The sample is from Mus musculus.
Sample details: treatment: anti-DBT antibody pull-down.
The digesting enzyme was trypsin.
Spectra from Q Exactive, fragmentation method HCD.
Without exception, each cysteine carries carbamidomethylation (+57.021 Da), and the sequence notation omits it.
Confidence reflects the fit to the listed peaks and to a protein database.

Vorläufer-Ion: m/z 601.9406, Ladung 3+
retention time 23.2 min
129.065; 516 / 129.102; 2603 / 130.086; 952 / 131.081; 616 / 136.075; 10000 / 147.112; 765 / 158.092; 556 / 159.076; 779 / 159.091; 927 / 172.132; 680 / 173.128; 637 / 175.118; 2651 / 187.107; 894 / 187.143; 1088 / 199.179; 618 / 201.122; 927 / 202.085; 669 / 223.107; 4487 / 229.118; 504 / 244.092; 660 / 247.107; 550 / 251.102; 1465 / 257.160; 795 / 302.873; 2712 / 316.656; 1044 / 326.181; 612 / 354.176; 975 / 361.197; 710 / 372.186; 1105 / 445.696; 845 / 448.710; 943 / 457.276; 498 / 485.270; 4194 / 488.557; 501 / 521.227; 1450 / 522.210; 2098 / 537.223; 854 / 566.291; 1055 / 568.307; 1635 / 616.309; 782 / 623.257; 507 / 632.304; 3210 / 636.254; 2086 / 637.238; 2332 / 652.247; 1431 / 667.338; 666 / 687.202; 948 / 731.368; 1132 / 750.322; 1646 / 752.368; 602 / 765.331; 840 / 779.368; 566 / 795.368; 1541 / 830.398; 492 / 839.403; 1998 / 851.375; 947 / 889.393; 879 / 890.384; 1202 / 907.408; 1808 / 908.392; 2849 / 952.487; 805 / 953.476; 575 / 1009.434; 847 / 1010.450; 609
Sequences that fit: no confident match
Neutral mass: 1802.800 Da